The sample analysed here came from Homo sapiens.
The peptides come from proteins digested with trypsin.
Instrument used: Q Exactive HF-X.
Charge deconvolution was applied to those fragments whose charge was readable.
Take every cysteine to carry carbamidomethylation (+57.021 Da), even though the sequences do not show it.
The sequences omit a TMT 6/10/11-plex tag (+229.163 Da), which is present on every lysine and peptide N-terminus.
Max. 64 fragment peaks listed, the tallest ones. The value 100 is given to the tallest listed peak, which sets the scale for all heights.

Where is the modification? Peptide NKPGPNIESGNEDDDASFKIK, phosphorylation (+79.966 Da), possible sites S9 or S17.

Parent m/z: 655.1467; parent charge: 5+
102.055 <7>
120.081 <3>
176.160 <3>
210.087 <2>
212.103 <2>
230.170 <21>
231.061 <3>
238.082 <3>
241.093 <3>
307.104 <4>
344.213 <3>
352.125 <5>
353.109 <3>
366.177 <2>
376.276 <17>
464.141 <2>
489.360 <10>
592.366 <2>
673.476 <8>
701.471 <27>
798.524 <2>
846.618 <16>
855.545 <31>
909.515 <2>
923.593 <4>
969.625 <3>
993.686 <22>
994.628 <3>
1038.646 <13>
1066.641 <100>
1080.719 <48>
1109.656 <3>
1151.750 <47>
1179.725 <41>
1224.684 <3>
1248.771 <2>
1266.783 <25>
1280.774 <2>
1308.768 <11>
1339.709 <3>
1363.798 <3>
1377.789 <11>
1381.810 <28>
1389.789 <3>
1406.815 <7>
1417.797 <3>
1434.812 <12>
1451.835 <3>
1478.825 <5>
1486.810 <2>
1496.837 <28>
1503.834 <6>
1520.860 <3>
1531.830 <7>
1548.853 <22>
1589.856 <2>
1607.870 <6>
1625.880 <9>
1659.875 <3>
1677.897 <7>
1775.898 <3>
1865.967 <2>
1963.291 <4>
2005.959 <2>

S9 fits y5 at 1080.719, y6 at 1151.750 and y9 at 1496.837; the alternative, S17, fails to. The modification is on S9: NKPGPNIES[Phospho]GNEDDDASFKIK.

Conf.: 0.99
Explained peaks: b6 = 1066.64, y5 = 1080.72, y6 = 1151.75, b7 = 1179.73, b4 = 855.55, y9 = 1496.84, y8 = 1381.81, b2 = 701.47, y7 = 1266.78, b11-H3PO4 = 1548.85, y4 = 993.69, tag ion = 230.17, y1 = 376.28, y3 = 846.62, a6 = 1038.65, b10-H3PO4 = 1434.81, b9-H3PO4 = 1377.79, b8 = 1308.77, y2 = 489.36, y10 = 1625.88, a2 = 673.48, b12-H3PO4 = 1677.90, E immonium = 102.06, y10-H2O = 1607.87, y9-H2O = 1478.83, b1 = 344.21, F immonium = 120.08, y8-H2O = 1363.80, int. DD = 231.06, int. SFK = 592.37, a8 = 1280.77, b3 = 798.52, int. PGPN = 366.18, y7-H2O = 1248.77, y13-H3PO4 = 1865.97, int. PN = 212.10